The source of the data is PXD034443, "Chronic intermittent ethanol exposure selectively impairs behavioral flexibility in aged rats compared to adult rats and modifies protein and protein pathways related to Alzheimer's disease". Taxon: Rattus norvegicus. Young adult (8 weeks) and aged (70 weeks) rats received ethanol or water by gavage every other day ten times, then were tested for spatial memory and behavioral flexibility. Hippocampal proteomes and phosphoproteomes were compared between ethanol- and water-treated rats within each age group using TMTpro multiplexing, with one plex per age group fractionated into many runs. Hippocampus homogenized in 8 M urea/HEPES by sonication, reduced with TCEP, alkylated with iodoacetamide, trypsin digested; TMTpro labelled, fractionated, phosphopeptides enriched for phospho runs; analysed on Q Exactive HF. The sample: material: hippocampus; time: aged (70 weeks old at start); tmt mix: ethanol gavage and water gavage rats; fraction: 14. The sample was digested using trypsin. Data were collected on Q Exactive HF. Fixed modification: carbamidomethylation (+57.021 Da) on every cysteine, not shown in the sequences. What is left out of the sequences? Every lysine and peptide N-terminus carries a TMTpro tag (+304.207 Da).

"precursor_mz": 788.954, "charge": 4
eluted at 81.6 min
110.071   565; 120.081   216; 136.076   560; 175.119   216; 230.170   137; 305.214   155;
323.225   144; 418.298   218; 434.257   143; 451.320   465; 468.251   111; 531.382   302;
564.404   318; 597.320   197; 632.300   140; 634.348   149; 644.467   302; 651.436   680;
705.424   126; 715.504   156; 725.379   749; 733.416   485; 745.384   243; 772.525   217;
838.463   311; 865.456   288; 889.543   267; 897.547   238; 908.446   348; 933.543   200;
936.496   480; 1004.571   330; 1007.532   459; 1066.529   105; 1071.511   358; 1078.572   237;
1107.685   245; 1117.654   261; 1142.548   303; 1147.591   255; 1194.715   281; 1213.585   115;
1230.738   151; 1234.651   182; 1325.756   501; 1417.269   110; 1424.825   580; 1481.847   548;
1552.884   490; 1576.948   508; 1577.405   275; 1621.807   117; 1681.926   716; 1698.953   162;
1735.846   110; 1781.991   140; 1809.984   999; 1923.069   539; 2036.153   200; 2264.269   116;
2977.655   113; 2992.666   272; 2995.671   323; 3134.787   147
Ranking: {"CKPISMVGAEQLLLDTHSLK": "99%"}
PTMs: only the fixed ones
Calculated monoisotopic mass: 3151.7919 Da
Share of listed intensity explained: 45%
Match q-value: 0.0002
Observed mass: 3151.787 Da
Order not shown by the fragments: C1-K2, P3-I4, T16-H17
Ions assigned:
y1 +K 451.320
y2 +L 564.404
y3 +S 651.436
y5 +TH 889.543
y6 +D 1004.571
y7 +L 1117.654
y8 +L 1230.738
b2 +CK 897.547
b4 +PI 1107.685
b5 +S 1194.715
b6 +M 1325.756
b7 +V 1424.825
b8 +G 1481.847
b9 +A 1552.884
b10 +E 1681.926
b11 +Q 1809.984
b12 +L 1923.069
b13 +L 2036.153
b15 +LD 2264.269
a11 1781.991
immonium H 110.071
whole tag 305.214
Probable second peptide in the scan: EYQLNDSAAYYLNDLDR, charge 3, m/z 789.72; its peaks: y1 175.119, b2 597.320, y5 632.300, b3 725.379, y6 745.384, b4 838.463, y7 908.446, y8 1071.511, y9 1142.548, y10 1213.585, b12 1735.846